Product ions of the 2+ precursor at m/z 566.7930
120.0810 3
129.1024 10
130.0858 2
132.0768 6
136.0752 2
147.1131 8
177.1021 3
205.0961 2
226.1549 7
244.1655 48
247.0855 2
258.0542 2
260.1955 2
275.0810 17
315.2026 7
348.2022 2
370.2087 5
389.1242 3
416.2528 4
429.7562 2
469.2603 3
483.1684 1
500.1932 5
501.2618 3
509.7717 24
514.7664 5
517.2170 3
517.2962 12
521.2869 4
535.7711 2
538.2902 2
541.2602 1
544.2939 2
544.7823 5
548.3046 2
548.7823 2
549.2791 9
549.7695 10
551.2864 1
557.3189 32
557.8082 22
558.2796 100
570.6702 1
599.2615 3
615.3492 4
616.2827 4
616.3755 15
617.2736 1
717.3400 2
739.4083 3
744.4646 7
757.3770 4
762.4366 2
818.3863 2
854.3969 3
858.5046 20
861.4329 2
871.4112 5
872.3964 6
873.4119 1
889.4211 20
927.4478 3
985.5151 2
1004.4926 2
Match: NC[Carbamidomethyl]NKVTTAPK
Chance of being right: 0.99
PTMs: carbamidomethylation on C2
Molecular formula: C46H81N15O16S
Measured neutral mass: 1131.571 Da
Stretches of unproven order: none
Fragment annotation:
120.0810 3 unknown
129.1024 10 y(1)-H2O+
130.0858 2 y(1)-NH3+
132.0768 6 unknown
136.0752 2 unknown
147.1131 8 y(1)+
177.1021 3 unknown
205.0961 2 unknown
226.1549 7 y(2)-H2O+
244.1655 48 y(2)+
247.0855 2 a(2)+
258.0542 2 b(2)-NH3+
260.1955 2 unknown
275.0810 17 b(2)+
315.2026 7 y(3)+
348.2022 2 unknown
370.2087 5 unknown
389.1242 3 b(3)+
416.2528 4 y(4)+
429.7562 2 y(8)++
469.2603 3 unknown
483.1684 1 unknown
500.1932 5 b(4)-NH3+
501.2618 3 y(9)-NH3++
509.7717 24 y(9)++
514.7664 5 unknown
517.2170 3 b(4)+
517.2962 12 y(5)+
521.2869 4 unknown
535.7711 2 unknown
538.2902 2 unknown
541.2602 1 unknown
544.2939 2 unknown
544.7823 5 unknown
548.3046 2 unknown
548.7823 2 unknown
549.2791 9 unknown
549.7695 10 unknown
551.2864 1 unknown
557.3189 32 unknown
557.8082 22 unknown
558.2796 100 precursor-NH3++
570.6702 1 unknown
599.2615 3 b(5)-NH3+
615.3492 4 unknown
616.2827 4 b(5)+
616.3755 15 unknown
617.2736 1 unknown
717.3400 2 b(6)+
739.4083 3 unknown
744.4646 7 y(7)+
757.3770 4 unknown
762.4366 2 unknown
818.3863 2 b(7)+
854.3969 3 unknown
858.5046 20 y(8)+
861.4329 2 unknown
871.4112 5 b(8)-H2O+
872.3964 6 b(8)-NH3+
873.4119 1 unknown
889.4211 20 b(8)+
927.4478 3 unknown
985.5151 2 unknown
1004.4926 2 unknown

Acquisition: Experimental condition: run type: standard. Fragmentation used: HCD. Source: synthetic peptides.